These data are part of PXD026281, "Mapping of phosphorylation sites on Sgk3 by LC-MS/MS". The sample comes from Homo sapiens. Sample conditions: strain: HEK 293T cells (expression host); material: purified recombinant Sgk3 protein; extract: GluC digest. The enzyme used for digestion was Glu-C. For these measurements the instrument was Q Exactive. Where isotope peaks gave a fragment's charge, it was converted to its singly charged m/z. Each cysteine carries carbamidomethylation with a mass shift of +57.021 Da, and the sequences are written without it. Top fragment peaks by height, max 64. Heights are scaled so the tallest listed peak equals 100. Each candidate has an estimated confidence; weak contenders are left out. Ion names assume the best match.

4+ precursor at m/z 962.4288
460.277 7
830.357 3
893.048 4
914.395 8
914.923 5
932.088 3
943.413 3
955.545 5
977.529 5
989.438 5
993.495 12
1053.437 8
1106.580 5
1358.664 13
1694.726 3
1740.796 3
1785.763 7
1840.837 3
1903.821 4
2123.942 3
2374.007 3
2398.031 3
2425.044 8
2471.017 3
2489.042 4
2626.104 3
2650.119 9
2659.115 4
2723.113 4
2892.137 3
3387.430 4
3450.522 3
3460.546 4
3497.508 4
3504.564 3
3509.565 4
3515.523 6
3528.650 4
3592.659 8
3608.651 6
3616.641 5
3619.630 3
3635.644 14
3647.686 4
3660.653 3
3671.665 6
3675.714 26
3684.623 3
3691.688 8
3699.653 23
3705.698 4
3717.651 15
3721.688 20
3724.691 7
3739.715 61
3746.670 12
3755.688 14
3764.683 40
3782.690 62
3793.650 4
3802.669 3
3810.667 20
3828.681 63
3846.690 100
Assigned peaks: no ion series assigned
Top candidate: no peptide assigned